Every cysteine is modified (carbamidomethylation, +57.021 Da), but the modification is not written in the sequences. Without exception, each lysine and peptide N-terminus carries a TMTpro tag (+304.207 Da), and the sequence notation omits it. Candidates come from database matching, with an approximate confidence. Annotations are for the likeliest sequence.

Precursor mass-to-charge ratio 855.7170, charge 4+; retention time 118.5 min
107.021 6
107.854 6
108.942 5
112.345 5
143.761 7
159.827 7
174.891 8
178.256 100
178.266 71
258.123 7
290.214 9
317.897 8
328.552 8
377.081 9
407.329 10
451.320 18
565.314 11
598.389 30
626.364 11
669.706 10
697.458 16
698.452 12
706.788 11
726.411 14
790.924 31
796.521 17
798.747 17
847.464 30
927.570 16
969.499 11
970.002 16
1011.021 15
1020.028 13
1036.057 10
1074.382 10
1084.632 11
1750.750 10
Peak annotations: b9 2+ 790.924; y2 598.389; b10 2+ 847.464; y1 451.320; y4 796.521; b12 2+ 13C 970.002; y5 927.570; y3 697.458; b13-H2O 2+ 1011.021; b8 2+ 726.411; b13 2+ 1020.028; b12 2+ 969.499; b6 2+ 626.364
Plausible peptides:
1. SSKNPEEAELEDTLNQVMVVFK (confidence 0.99)
Modifications: only the fixed ones; Molecular formula: C132[13C]21H250N30[15N]6O48S; Precursor error: -2.5 ppm; Explained intensity: 39%; Cleavages seen: 11 of 21; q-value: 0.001; Species: Mus musculus; Measured neutral mass: 3418.839 Da; Residues the ladder does not order: S1-E6, E7-A8, E11-D12, L14-V17

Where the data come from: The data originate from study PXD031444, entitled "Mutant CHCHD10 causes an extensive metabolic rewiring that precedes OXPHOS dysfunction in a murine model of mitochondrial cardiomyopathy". The sample under study is from Mus musculus. Conditions of this sample: material: heart. Digestion was done with trypsin. The spectra come from Orbitrap Fusion Lumos, and fragmentation was by HCD.